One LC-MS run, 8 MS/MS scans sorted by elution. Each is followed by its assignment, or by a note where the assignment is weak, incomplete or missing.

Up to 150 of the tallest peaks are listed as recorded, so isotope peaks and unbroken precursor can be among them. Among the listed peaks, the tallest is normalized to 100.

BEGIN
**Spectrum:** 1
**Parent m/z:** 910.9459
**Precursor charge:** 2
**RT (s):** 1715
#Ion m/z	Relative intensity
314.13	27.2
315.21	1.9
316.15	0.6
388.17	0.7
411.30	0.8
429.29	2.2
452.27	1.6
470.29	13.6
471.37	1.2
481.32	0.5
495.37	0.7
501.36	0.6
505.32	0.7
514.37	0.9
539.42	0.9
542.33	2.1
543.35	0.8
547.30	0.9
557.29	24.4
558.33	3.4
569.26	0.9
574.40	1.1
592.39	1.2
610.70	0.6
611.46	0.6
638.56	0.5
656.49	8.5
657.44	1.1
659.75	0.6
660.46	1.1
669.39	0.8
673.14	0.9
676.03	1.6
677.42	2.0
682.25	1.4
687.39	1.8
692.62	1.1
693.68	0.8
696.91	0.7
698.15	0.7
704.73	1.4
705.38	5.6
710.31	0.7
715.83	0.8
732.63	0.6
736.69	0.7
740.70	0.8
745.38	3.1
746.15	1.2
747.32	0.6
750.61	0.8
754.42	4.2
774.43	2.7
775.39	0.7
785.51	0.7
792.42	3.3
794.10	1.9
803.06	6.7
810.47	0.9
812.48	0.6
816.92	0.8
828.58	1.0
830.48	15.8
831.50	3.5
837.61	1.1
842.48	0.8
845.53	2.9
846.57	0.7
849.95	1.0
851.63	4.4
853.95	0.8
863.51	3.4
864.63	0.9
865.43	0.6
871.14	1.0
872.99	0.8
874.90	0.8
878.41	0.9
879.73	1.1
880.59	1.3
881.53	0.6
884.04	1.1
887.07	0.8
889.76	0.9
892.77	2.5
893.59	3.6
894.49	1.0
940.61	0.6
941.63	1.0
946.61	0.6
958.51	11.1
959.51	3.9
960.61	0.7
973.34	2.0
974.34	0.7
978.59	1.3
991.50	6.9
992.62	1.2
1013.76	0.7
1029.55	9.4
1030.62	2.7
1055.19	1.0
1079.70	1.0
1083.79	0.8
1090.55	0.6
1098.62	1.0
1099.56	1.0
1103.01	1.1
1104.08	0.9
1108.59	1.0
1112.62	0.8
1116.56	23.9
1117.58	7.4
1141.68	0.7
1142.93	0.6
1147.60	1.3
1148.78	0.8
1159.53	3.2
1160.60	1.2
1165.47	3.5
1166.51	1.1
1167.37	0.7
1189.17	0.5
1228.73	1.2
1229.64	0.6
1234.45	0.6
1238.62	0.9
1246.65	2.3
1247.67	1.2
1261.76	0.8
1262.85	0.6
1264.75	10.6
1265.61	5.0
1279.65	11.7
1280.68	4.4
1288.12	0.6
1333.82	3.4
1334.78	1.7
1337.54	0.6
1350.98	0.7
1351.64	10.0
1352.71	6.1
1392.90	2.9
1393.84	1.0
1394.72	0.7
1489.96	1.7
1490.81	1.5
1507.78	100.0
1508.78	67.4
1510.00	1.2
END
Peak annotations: b(13) 1507.78 | b(13) isotope 1508.78 | y(3) 314.13 | y(5) 557.29 | y(10) 1116.56 | y(7) 830.48 | y(4) 470.29 | y(11) 1279.65 | y(8) 958.51 | b(11) 1264.75 | b(12) 1351.64 | y(9) 1029.55 | y(6) 656.49 | y(10) isotope 1117.58 | b(9) 991.50 | b(14)^2 803.06 | b(12) isotope 1352.71 | b(6) 705.38 | b(11) isotope 1265.61 | y(11) isotope 1280.68 | b(13)^2 754.42 | y(8) isotope 959.51 | y(7) isotope 831.50 | b(10) 1165.47 | b(8) 863.51 | y(5) isotope 558.33 | b(7) 792.42 | y(9) isotope 1030.62 | b(7)-H2O 774.43 | b(11)-H2O 1246.65 | b(4) 429.29 | b(5) 542.33 | a(6) 677.42 | b(11)-H2O isotope 1247.67 | y(4) isotope 471.37 | b(9) isotope 992.62 | b(10) isotope 1166.51 | y(6) isotope 657.44 | b(8) isotope 864.63 | b(5) isotope 543.35 | b(7)-H2O isotope 775.39
Proposed peptides: {"LGEELYSAQC(pam)VSRPPT": "90%"}
Precursor error: -0.1 ppm
From protein: Bacterioferritin BfrA (bfr, P9WPQ9)

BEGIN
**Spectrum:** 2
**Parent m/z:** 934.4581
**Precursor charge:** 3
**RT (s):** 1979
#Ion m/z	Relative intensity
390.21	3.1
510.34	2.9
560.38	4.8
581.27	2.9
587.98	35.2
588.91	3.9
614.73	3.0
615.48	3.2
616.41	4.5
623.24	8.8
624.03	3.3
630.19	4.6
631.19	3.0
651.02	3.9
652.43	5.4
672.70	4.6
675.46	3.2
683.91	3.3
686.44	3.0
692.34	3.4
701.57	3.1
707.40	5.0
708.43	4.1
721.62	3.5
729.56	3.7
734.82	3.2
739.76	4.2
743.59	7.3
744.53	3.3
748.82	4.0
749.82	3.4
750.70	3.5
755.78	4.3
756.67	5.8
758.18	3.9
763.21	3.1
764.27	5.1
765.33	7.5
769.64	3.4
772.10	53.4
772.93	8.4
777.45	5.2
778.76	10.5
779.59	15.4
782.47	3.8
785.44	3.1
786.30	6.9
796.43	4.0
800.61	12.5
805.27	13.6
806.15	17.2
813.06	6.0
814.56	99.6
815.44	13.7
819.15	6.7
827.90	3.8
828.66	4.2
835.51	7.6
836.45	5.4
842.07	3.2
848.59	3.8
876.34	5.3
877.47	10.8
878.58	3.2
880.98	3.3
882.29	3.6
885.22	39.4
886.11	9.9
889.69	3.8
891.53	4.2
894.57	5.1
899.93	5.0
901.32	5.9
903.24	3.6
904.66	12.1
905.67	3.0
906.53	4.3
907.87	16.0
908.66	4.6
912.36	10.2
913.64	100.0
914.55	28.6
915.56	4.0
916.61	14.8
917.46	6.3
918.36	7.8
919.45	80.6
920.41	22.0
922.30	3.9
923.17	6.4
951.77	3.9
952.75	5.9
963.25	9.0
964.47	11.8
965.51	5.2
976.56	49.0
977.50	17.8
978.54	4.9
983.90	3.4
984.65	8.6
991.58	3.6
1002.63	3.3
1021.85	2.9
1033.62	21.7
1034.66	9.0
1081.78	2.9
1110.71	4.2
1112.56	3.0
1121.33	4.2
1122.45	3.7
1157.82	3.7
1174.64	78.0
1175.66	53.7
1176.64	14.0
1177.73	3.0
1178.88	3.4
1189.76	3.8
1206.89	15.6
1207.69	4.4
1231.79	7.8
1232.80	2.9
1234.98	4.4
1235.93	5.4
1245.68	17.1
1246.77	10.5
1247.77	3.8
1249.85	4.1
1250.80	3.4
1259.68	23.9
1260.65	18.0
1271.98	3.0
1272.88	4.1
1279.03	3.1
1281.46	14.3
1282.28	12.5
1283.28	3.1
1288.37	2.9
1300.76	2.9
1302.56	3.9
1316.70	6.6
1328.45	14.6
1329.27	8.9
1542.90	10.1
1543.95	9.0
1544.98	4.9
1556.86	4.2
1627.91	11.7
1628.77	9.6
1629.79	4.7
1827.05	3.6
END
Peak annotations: y(17)^2 913.64 | b(17)^2 814.56 | b(19)^2 919.45 | y(10) 1174.64 | y(10) isotope 1175.66 | y(14)^2 772.10 | b(10) 976.56 | y(16)^2 885.22 | y(10)^2 587.98 | b(13) 1259.68 | b(11) 1033.62 | b(13) isotope 1260.65 | b(10) isotope 977.50 | y(11) 1245.68 | b(24)^2 1206.89 | b(26)^2 1328.45 | y(17)-H2O^2 904.66 | y(8) 964.47 | b(17) 1627.91 | b(9) 877.47 | y(11) isotope 1246.77 | b(16)^2 778.76 | y(14) 1542.90 | b(17) isotope 1628.77 | b(11) isotope 1034.66 | y(14) isotope 1543.95 | y(18)^2 963.25 | y(7) 835.51 | y(12) 1316.70 | y(8) isotope 965.51 | y(6) 707.40 | b(16) 1556.86 | y(23)^2 1189.76 | b(9) isotope 878.58 | y(3) 390.21
Proposed peptides: {"TH(cam)GAGPADLVGPEPEAAPLEQM(ox)GLGWK": "40%", "(cam)-THGAGPADLVGPEPEAAPLEQM(ox)GLGWK": "20%", "THGAGPAD(cam)LVGPEPEAAPLEQM(ox)GLGWK": "10%"}

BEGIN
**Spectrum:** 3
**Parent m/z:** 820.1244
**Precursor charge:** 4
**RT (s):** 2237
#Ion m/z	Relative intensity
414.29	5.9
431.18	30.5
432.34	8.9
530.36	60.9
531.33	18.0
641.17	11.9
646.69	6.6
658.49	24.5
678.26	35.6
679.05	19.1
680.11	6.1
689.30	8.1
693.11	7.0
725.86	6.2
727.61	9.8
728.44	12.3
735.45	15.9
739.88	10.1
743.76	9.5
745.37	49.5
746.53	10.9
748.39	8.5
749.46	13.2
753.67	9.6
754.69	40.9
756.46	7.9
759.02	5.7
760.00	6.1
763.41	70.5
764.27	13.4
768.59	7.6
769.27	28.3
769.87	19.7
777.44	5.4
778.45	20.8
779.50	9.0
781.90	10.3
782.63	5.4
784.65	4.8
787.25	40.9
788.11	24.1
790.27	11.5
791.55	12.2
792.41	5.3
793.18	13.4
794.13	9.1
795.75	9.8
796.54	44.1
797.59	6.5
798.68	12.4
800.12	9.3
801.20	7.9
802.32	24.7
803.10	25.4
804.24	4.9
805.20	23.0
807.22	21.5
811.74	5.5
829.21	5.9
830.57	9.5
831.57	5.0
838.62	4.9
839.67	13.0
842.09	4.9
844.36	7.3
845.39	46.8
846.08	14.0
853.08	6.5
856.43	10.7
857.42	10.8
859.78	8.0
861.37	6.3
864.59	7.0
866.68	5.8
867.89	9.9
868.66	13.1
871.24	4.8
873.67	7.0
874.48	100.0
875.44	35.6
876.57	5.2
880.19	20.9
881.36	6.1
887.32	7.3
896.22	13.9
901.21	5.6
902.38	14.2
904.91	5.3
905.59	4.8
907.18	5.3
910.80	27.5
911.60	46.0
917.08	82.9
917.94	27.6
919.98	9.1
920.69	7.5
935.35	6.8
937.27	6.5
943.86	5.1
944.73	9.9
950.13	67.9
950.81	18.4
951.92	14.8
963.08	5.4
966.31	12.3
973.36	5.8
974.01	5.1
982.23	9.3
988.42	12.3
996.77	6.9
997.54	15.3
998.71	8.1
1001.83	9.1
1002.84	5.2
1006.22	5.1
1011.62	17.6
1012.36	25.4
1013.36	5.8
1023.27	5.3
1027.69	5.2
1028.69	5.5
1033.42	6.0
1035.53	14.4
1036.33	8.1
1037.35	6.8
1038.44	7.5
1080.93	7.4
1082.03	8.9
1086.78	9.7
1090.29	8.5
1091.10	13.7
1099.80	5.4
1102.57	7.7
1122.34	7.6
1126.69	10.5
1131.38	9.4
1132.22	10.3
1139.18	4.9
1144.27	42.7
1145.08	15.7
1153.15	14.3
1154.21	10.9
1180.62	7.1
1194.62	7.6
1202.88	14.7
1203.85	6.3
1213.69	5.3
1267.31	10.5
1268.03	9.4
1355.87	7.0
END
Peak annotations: y(8) 874.48 | y(5) 530.36 | y(7) 745.37 | b(20)-H2O^2 1144.27 | y(14)^2 787.25 | y(8) isotope 875.44 | y(4) 431.18 | y(6) 658.49 | y(5) isotope 531.33 | b(21)^2 1202.88 | b(20)^2 1153.15 | y(7)-NH3 728.44 | y(7) isotope 746.53 | y(8)-H2O 856.43 | b(22)^2 1267.31 | y(4) isotope 432.34 | b(19)^2 1102.57 | b(15)^2 853.08 | b(11) 1213.69 | b(9) 1027.69
Proposed peptides: {"DPLKPEVTFADYQVTSTEETVESQVNAAR, carrying an iron(III) ion in place of three protons (+52.911 Da) at an undetermined site": "90%"}

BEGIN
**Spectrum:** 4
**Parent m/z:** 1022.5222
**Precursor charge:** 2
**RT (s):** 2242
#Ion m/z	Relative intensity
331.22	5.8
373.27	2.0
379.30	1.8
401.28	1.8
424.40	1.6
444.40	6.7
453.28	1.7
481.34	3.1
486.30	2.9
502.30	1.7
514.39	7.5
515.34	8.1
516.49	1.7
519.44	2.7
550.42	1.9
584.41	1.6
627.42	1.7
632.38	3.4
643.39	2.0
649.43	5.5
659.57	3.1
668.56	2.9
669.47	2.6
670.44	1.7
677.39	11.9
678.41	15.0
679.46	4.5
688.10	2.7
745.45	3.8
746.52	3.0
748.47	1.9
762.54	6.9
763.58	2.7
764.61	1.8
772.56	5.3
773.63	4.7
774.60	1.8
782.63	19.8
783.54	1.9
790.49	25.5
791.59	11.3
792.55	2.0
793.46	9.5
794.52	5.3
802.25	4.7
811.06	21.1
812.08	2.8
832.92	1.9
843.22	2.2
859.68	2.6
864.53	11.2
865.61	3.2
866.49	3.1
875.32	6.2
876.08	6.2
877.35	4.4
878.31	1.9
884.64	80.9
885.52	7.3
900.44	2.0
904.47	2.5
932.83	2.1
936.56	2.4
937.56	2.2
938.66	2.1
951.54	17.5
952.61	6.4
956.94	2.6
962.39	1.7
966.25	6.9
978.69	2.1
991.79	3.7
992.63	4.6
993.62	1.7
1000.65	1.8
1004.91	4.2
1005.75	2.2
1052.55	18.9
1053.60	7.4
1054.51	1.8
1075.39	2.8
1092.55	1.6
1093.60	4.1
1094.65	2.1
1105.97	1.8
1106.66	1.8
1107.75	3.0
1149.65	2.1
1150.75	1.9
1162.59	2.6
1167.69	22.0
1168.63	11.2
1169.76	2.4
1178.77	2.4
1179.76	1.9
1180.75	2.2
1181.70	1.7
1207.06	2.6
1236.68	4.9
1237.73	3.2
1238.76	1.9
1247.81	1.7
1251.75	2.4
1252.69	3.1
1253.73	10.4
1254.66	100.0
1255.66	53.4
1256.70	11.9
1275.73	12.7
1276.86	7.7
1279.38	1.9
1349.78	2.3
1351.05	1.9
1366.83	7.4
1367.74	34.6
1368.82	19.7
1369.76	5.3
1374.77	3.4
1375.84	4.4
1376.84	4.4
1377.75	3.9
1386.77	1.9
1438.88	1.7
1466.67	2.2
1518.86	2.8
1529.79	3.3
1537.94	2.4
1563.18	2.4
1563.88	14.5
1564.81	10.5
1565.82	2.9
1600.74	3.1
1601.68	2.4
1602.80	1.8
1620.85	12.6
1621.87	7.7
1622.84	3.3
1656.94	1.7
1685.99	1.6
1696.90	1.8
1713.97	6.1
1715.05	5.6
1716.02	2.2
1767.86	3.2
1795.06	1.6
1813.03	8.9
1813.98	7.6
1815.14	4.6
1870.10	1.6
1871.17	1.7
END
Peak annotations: y(12) 1254.66 | y(17)^2 884.64 | y(12) isotope 1255.66 | y(13) 1367.74 | b(7) 790.49 | y(11) 1167.69 | y(16)^2 811.06 | y(15)^2 782.63 | y(13) isotope 1368.82 | y(10) 1052.55 | y(9) 951.54 | y(6) 678.41 | y(15) 1563.88 | y(16) 1620.85 | b(6) 677.39 | b(7) isotope 791.59 | y(8) 864.53 | y(11) isotope 1168.63 | y(15) isotope 1564.81 | y(7) 793.46 | b(17) 1813.03 | y(5) 515.34 | y(16) isotope 1621.87 | b(17) isotope 1813.98 | y(10) isotope 1053.60 | b(13) 1366.83 | a(7) 762.54 | y(4) 444.40 | y(9) isotope 952.61 | b(16) 1713.97 | y(3) 331.22 | b(16) isotope 1715.05 | a(6) 649.43 | y(7) isotope 794.52 | b(7)-H2O 772.56 | y(12)-H2O 1236.68 | b(9) 992.63 | y(6) isotope 679.46 | b(10) 1093.60 | b(14) 1529.79 | y(12)-H2O isotope 1237.73 | y(8) isotope 865.61 | y(17) 1767.86 | b(4) 481.34 | b(15) 1600.74 | b(11)-H2O 1162.59 | b(12) 1251.75 | b(15) isotope 1601.68 | b(11) 1180.75 | b(10) isotope 1094.65 | y(11)-H2O 1149.65 | y(11)-H2O isotope 1150.75 | b(11) isotope 1181.70 | b(9) isotope 993.62 | y(5) isotope 516.49
Proposed peptides: {"IYFGPVISN(deam)TSADYAIVGR": "99%"}
Precursor error: -0.7 ppm
From protein: UPF0182 protein Rv3193c (Rv3193c, P9WFL3)

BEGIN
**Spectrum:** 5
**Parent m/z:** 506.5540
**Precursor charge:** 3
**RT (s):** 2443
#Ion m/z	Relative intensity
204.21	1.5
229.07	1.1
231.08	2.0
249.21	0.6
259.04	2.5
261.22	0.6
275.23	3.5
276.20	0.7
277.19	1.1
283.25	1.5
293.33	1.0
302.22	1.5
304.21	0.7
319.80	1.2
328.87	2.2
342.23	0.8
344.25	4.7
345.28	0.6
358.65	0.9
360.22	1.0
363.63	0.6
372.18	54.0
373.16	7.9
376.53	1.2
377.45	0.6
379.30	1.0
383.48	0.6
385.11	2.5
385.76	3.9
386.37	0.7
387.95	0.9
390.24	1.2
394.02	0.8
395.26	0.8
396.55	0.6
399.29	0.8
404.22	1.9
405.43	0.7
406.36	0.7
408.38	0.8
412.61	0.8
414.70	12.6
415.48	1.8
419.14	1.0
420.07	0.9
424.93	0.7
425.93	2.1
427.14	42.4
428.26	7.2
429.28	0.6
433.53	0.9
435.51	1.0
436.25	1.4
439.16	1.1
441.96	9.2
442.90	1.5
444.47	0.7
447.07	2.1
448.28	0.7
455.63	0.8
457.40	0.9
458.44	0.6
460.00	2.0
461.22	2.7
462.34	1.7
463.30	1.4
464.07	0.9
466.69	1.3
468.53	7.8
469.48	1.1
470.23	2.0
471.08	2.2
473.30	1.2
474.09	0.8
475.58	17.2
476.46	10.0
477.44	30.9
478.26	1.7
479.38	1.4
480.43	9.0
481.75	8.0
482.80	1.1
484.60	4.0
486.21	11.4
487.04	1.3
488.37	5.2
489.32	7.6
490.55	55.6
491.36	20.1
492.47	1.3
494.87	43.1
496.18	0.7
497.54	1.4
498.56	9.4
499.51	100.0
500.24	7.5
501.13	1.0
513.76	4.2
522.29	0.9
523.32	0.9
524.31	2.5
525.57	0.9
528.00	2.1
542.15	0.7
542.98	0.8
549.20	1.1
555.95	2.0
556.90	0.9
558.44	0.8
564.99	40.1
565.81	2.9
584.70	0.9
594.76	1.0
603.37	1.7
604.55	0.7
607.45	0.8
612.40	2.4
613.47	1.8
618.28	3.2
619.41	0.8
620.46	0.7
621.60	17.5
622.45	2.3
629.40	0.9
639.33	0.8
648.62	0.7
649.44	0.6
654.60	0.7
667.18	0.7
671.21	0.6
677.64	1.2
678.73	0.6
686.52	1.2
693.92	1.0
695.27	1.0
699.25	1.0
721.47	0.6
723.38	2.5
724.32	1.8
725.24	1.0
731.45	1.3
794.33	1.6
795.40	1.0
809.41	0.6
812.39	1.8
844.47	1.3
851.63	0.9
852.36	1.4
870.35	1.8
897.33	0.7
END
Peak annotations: none
Proposed peptides: no confident match

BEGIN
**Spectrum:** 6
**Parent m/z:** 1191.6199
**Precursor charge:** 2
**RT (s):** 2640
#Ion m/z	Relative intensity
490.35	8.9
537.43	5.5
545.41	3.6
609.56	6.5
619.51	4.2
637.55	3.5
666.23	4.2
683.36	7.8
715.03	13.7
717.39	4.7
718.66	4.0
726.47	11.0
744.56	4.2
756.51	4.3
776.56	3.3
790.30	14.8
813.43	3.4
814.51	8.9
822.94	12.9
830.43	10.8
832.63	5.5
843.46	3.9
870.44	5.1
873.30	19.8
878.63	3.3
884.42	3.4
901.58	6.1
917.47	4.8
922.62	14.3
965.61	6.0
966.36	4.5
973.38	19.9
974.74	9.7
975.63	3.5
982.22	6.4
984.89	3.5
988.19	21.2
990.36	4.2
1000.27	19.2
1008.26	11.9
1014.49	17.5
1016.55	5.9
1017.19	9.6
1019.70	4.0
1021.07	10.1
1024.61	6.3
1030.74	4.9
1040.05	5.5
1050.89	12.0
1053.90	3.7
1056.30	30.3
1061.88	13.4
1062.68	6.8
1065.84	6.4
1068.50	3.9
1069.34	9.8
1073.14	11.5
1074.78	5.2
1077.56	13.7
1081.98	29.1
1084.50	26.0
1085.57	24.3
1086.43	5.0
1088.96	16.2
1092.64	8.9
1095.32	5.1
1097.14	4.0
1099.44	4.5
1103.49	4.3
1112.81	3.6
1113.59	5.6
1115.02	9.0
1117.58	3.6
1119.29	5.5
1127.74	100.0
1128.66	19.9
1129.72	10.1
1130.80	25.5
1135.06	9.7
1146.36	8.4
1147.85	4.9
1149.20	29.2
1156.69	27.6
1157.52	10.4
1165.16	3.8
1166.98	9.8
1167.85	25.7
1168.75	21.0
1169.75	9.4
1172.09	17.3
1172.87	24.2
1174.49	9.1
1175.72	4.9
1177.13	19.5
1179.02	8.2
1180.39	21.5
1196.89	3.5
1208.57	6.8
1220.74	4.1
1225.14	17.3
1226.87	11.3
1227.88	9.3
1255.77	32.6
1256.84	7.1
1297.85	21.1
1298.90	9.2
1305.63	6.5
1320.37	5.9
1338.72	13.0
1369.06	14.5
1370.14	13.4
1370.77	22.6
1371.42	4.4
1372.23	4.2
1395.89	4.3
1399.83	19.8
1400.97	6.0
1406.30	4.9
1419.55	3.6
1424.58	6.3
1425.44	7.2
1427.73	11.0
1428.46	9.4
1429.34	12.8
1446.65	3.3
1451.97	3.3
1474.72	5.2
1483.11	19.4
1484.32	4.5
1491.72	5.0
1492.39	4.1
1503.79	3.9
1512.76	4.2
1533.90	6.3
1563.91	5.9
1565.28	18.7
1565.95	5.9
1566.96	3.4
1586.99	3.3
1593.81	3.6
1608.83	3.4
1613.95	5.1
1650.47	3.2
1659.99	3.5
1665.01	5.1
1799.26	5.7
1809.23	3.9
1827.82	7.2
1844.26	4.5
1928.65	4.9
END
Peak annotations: y(10) 1127.74 | b(12) 1255.77 | y(20)^2 1056.30 | b(11) 1156.69 | y(12) 1297.85 | y(10) isotope 1128.66 | b(9) 1014.49 | y(11) 1226.87 | b(7) 830.43 | b(11) isotope 1157.52 | y(11) isotope 1227.88 | y(12) isotope 1298.90 | y(4) 490.35 | b(6) 683.36 | b(12) isotope 1256.84 | b(8) 901.58 | a(15) 1565.95 | b(16) 1665.01 | y(9) 1030.74 | b(8)-NH3 884.42 | b(7)-NH3 813.43
Proposed peptides: {"(cam)-VDPTNVM(ox)ALAAVPLQALDDLSR": "90%"}
Precursor error: -0.3 ppm
From protein: UPF0603 protein Rv2345 (Rv2345, P9WFJ5)

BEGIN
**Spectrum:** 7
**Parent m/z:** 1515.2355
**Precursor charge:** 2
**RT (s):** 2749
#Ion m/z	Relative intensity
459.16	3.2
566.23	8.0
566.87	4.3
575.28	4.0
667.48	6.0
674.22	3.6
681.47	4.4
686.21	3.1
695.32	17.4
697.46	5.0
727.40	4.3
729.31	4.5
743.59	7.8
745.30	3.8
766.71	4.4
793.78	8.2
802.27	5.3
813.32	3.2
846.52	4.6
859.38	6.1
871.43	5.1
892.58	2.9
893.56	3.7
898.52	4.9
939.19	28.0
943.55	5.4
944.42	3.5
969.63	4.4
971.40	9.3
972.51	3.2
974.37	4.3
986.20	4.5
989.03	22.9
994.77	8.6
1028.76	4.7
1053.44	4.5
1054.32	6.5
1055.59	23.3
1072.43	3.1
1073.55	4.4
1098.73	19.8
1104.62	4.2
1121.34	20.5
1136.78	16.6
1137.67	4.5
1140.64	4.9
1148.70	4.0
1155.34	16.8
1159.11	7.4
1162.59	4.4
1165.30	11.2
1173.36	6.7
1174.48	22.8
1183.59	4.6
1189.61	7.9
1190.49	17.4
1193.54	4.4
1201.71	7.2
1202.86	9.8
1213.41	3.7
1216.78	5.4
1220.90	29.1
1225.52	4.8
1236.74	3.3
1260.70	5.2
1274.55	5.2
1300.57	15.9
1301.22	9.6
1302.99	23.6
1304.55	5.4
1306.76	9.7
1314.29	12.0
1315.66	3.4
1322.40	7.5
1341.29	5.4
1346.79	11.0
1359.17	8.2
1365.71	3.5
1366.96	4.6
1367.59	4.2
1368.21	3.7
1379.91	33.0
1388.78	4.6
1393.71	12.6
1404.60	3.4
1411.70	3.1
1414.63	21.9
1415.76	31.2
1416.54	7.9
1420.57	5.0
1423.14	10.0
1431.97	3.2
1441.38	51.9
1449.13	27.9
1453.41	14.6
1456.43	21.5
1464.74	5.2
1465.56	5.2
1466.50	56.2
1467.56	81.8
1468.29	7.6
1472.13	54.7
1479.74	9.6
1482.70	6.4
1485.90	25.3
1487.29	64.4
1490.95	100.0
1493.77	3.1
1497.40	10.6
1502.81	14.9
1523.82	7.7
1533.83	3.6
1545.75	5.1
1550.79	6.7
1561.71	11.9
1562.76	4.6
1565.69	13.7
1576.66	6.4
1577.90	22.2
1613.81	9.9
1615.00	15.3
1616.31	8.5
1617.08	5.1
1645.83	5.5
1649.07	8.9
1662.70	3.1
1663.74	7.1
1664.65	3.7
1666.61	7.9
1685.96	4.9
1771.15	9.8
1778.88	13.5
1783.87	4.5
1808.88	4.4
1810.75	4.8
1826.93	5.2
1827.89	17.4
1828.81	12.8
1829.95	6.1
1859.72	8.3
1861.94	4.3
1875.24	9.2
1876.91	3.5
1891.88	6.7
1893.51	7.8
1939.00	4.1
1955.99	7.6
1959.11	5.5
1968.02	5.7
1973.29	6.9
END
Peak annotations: y(12) 1466.50 | b(25)^2 1441.38 | b(21)^2 1174.48 | b(13) 1414.63 | b(6) 695.32 | y(9) 1136.78 | b(14) 1561.71 | y(13) 1613.81 | b(8) 971.40 | b(5) 566.23 | y(17) 1955.99 | b(10) 1201.71 | b(17) 1891.88 | b(9)-H2O 1054.32 | a(8) 943.55 | y(16) 1826.93 | b(10)-H2O 1183.59 | b(14) isotope 1562.76 | y(9) isotope 1137.67 | y(16)-H2O 1808.88 | y(17)-NH3 1939.00 | y(11) 1365.71 | b(12) 1315.66 | b(8) isotope 972.51 | b(9) 1072.43 | b(15) 1662.70
Proposed peptides: {"LEADHEYLTEGGVFTNDLIETWISFK with an M+2 precursor": "50%", "LEADHEYLTEGGVFTN(deam)DLIETWISFK with an M+1 precursor": "40%"}
From protein: Glutamine synthetase (glnA1, P9WN39)

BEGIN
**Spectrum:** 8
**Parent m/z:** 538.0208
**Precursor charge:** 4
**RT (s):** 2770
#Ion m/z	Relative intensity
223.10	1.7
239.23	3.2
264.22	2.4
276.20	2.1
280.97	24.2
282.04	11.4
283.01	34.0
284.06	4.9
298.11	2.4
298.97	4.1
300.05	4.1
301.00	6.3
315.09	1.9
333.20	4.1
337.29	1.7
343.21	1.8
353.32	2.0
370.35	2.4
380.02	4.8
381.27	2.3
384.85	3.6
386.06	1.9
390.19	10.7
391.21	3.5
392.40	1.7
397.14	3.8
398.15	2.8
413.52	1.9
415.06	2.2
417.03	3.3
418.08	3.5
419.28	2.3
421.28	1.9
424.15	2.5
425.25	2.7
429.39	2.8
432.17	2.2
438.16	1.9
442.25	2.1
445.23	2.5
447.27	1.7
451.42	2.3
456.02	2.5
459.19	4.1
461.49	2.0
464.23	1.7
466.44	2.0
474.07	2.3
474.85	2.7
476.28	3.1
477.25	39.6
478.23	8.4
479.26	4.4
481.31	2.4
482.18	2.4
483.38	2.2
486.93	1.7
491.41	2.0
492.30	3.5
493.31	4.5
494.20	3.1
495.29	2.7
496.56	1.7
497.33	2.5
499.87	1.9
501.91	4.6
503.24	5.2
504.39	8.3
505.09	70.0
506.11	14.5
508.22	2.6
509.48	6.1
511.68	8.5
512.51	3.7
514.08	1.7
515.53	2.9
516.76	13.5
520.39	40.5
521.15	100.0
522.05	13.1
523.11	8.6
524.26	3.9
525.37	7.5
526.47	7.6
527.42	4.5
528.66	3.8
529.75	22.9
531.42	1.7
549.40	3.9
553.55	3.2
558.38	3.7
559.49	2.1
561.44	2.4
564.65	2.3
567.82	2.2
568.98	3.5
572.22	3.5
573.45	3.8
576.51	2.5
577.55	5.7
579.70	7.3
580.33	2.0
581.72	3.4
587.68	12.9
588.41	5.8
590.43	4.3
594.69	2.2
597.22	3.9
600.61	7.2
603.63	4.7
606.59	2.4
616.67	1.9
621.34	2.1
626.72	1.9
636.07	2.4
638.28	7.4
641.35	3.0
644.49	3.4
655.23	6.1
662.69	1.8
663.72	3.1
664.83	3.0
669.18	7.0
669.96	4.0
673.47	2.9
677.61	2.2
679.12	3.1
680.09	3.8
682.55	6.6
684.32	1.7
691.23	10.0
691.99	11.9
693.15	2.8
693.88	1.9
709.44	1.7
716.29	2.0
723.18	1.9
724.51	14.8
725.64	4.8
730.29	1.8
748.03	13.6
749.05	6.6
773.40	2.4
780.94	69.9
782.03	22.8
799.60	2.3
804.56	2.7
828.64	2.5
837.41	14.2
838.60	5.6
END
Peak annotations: y(10)^2 521.15 | y(5) 477.25 | b(18)^2 837.41 | y(15)^2 748.03 | y(4) 390.19 | y(14)^2 691.23 | y(5) isotope 478.23 | y(3) 333.20 | y(4) isotope 391.21 | y(2) 276.20
Proposed peptides: {"GGNNAGAILGGIIIGDLLSGGTR and an iron(III) ion in place of three protons (+52.911 Da), position not fixed by the fragments": "40%"}

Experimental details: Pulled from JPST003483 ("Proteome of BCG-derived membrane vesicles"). The origin of the sample is Mycobacterium tuberculosis variant bovis BCG. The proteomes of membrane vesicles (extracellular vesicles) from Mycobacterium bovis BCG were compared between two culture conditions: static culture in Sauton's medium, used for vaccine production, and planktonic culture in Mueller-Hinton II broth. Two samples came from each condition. Sample details: strain: BCG; material: membrane vesicles; extract: SDS-PAGE in-gel tryptic digest. Digestion was done with trypsin. Instrument = LTQ Orbitrap Velos Pro. The fragment scans are low resolution (about ±0.5 m/z).